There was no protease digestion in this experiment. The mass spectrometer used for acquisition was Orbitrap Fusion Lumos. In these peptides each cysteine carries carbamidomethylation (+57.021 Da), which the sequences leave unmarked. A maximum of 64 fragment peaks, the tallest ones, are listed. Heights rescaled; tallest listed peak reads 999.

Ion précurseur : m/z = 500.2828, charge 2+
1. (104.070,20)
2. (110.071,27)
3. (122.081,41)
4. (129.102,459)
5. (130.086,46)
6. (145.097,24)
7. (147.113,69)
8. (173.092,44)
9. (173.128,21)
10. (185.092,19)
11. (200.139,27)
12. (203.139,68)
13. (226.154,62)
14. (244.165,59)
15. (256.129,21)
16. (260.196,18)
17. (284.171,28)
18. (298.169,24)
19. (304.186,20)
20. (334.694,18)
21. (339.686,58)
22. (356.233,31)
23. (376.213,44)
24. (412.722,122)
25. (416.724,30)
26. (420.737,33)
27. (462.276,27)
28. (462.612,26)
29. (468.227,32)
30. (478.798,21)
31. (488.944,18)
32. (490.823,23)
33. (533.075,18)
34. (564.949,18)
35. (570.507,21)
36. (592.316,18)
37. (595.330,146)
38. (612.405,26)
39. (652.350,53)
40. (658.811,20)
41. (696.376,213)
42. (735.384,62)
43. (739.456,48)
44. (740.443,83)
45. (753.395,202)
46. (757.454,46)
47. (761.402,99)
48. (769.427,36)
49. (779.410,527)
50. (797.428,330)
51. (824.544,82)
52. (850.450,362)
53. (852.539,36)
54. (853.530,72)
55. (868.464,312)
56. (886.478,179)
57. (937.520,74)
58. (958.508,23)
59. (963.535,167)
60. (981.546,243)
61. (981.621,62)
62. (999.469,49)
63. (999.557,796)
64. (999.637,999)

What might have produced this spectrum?
ITRSHTTAL
Est. probability: 98%
Competing matches: none found

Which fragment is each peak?
203.139: y2, 304.186: y3, 886.478: y8, 595.330: b5, 298.169: b5(2+), 696.376: b6, 797.428: b7, 868.464: b8, 339.686: b6-18(2+), 779.410: b7-18, 850.450: b8-18, 769.427: a7, 999.557: precursor, 110.071: imm. H